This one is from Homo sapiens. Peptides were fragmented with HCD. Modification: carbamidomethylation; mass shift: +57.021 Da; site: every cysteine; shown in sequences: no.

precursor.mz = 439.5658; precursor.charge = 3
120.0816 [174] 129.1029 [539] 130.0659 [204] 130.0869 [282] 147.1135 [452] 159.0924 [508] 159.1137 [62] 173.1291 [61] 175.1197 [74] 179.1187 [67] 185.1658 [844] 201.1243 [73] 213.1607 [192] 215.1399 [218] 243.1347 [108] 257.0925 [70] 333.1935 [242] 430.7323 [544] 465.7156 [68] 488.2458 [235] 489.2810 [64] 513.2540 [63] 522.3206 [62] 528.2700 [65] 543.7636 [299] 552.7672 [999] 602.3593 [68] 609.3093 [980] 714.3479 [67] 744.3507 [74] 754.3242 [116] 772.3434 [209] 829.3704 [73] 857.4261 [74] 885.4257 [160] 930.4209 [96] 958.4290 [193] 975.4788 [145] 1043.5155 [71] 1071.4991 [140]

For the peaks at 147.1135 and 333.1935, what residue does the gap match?
The difference is 186.0800, which corresponds to tryptophan (W), residue mass 186.0793.

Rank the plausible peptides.
VLEDGRQWWK (prob. 99%)

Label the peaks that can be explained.
y8++ (552.7672); y9++ (609.3093); a2 (185.1658); y6++ (430.7323); y1-H2O (129.1029); Imm-W (159.0924); y1 (147.1135); y8-H2O++ (543.7636); y1-NH3 (130.0869); y2 (333.1935); y7++ (488.2458); int(LE-CO) (215.1399); b2 (213.1607); y7 (975.4788); int(LE) (243.1347); int(GRQW) (528.2700)

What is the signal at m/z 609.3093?
The ion at m/z 609.3093 is y9++, corresponding to the last 9 residues (LEDGRQWWK), charge 2+.

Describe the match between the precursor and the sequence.
Expected m/z 439.5630; deviation +6.3 ppm.

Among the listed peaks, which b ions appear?
b2.

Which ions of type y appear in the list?
y1, y2, y6, y7, y8 and y9.